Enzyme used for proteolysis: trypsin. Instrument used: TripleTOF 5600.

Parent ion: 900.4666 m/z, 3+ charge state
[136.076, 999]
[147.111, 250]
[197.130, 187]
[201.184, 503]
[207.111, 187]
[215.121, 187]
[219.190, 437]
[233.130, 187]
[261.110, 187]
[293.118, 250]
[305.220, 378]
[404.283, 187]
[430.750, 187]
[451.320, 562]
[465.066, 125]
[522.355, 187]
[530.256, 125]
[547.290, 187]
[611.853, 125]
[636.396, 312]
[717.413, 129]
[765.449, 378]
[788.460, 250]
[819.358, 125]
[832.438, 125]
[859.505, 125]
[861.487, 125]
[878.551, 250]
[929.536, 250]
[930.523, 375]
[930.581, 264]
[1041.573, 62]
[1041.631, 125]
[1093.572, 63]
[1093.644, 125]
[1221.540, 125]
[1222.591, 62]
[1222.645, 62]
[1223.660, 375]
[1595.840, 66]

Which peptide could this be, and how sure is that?
* [+304.2054]-VNAQAAAYEYMAAYIENAK[+304.2054] (confident)

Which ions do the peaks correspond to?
{"136.08": "imm. Y", "451.32": "y1", "765.45": "y4", "930.52": "b7", "636.40": "y3", "788.46": "b5", "404.28": "b1", "522.36": "y2", "717.41": "b4", "859.51": "b6", "861.49": "y5-NH3", "1041.57": "y6", "1222.65": "b9"}

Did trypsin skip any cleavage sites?
There are none.